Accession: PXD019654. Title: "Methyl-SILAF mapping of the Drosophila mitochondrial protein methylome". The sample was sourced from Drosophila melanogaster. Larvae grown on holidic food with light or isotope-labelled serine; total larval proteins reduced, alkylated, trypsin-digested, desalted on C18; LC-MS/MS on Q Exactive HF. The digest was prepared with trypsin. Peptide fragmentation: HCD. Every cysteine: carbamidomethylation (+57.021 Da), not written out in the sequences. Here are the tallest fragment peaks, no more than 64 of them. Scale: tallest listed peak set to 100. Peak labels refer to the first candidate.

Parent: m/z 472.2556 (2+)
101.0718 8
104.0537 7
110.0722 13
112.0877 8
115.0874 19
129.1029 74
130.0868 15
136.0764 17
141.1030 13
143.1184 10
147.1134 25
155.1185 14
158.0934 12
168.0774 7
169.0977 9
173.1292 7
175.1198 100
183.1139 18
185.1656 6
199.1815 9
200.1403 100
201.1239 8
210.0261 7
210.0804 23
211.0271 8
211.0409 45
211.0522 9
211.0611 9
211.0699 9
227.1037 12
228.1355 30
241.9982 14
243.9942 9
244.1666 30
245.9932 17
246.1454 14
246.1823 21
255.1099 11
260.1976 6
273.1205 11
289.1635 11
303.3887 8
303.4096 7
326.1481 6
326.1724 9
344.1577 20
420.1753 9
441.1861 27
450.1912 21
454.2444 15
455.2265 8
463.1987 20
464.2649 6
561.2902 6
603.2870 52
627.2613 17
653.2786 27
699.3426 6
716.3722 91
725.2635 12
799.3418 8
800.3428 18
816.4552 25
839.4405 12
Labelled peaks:
- imm Q, 101.0718
- imm R-NH3, 112.0877
- y1-NH3, 158.0934
- y1, 175.1198
- a2, 200.1403
- b2, 228.1355
- y2, 289.1635
- y5, 603.2870
- y6-NH3, 699.3426
- y6, 716.3722
Proposed peptides:
* NILGQENR - 98%
Elemental formula: C38H66N14O14
Calculated monoisotopic mass: 942.4883 Da
Precursor error: +8.8 ppm
Backbone bonds with an ion: 4 of 7
Protein: Isovaleryl-CoA dehydrogenase, mitochondrial (Ivd, Q9VSL9)
Residues: 261-268
Organism: Drosophila melanogaster